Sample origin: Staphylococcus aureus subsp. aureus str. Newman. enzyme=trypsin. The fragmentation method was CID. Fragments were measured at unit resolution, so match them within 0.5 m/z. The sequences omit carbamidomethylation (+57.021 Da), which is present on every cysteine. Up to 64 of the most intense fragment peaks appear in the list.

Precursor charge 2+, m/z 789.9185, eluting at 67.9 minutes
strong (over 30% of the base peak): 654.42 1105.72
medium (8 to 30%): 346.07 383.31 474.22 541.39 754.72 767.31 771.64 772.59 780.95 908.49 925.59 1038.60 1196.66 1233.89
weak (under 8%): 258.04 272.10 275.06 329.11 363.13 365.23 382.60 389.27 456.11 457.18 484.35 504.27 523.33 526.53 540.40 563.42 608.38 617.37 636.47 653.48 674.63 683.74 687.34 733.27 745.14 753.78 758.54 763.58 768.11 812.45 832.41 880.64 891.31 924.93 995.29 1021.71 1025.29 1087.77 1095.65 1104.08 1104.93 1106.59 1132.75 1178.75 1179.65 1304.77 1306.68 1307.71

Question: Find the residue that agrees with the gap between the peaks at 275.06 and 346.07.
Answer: Spacing 71.01 -> alanine (A), residue mass 71.04.

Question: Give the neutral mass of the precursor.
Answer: In daltons, 1577.822, from (m/z − 1.00728) × 2.

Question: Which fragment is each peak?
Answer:
- 383.31: y3 +PTR(+10)
- 484.35: y4 +T
- 541.39: y5 +G
- 654.42: y6 +I
- 880.64: y8 +LI
- 1105.72: y10 +PQ
- 1233.89: y11 +Q
- 617.37: y11++
- 1304.77: y12 +A
- 275.06: b2 +CN
- 346.07: b3 +A
- 474.22: b4 +Q
- 812.45: b7 +PQL
- 925.59: b8 +I
- 1038.60: b9 +I
- 1095.65: b10 +G
- 1196.66: b11 +T
- 365.23: y3-H2O
- 523.33: y5-H2O
- 636.47: y6-H2O
- 1087.77: y10-H2O
- 258.04: b2-NH3
- 329.11: b3-NH3
- 457.18: b4-NH3
- 908.49: b8-NH3
- 1021.71: b9-NH3
- 1178.75: b11-H2O
- 780.95: prec-H2O++
- 1106.59: y10 isotope

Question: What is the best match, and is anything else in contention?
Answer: CNAQPQLIIGTPTR(+10) (prob. 0.99)

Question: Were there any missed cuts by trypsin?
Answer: It has none.

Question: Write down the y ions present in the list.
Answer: y3, y4, y5, y6, y8, y10, y11 and y12.

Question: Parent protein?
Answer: DEAD-box ATP-dependent RNA helicase CshB (cshB, A0A0H3KGR0), residues 120 to 133.